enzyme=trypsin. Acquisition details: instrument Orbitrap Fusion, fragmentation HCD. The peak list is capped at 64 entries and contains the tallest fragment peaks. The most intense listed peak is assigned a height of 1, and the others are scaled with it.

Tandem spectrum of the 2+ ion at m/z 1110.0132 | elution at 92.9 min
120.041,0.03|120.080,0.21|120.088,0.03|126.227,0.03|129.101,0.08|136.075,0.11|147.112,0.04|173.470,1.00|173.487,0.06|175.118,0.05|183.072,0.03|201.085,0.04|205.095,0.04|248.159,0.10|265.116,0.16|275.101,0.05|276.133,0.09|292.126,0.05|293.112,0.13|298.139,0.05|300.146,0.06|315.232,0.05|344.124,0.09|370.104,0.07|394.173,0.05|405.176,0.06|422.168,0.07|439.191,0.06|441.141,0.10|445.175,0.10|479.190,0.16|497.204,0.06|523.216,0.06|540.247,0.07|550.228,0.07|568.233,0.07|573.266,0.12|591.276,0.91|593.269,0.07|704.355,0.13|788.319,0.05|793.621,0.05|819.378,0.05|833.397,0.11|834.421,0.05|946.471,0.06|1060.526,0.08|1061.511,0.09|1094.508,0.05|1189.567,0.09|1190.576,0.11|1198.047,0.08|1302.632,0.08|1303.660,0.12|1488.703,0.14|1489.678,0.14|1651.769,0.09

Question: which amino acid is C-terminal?
That is lysine (K).

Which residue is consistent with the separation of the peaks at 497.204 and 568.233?
A difference of 71.029 is observed; it matches alanine (A), residue mass 71.037.

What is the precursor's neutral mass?
The m/z less the proton mass (1.00728), all multiplied by 2, is 2218.012 Da.

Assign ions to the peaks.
[(147.112, "y1"), (248.159, "y2"), (591.276, "y5"), (704.355, "y6"), (833.397, "y7"), (946.471, "y8"), (1060.526, "y9"), (1189.567, "y10"), (1302.632, "y11"), (1488.703, "y13"), (1651.769, "y14"), (293.112, "b2"), (497.204, "b4"), (568.233, "b5"), (788.319, "b7"), (129.101, "y1-H2O"), (573.266, "y5-H2O"), (275.101, "b2-H2O"), (422.168, "b3-H2O"), (479.190, "b4-H2O"), (550.228, "b5-H2O"), (265.116, "a2"), (205.095, "internal FG"), (276.133, "internal FGA"), (292.126, "internal GAY"), (344.124, "internal PMD"), (439.191, "internal YFGA"), (445.175, "internal PMDT"), (120.080, "F immonium"), (136.075, "Y immonium"), (1190.576, "y10 isotope")]

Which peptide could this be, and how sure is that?
EYFGAYGEIENIELPMDTK
Confidence in the match: near certain, 99%